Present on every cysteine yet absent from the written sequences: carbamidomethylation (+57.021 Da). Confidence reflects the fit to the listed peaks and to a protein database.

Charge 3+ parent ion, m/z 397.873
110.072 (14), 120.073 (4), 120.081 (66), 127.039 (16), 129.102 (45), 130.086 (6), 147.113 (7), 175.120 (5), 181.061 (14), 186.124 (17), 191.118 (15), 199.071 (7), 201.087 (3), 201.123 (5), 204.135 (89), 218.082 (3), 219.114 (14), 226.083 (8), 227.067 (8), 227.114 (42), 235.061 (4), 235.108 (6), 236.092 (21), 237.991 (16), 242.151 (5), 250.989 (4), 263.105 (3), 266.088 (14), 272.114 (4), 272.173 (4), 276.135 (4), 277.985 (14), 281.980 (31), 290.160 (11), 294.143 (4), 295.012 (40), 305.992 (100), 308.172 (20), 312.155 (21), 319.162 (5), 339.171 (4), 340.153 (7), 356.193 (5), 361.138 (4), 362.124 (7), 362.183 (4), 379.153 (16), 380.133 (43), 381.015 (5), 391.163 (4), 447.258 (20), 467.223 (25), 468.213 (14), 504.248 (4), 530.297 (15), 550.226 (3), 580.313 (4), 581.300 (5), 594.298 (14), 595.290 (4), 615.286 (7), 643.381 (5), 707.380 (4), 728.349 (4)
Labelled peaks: 204.135 y2, 129.102 y1-H2O, 467.223 b4-H2O, 447.258 y4, 186.124 y2-H2O, 530.297 y5-CH4SO, 594.298 y5, 468.213 b4-NH3, 226.083 b2-H2O, 227.067 b2-NH3, 340.153 b3-NH3, 147.113 y1, 130.086 y1-NH3, 319.162 y3, 643.381 y6-CH4SO, 581.300 b5-NH3, 707.380 y6, 391.163 int(M[Oxidation]KD), 580.313 b5-H2O, 504.248 int(IM[Oxidation]KD), 339.171 b3-H2O
Candidate: QDIQIM[Oxidation]KDGK
Chance of being right: 99%
Mods: oxidation on M6; Theoretical neutral mass: 1190.5965 Da; Source protein: Serine protease inhibitor Kazal-type 4 (SPINK4, O60575); Protein positions: 76-85; Taxon: Homo sapiens; Observed mass: 1190.597 Da

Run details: The sample was obtained from Homo sapiens. Digestion protease: trypsin. Spectra were acquired by HCD fragmentation.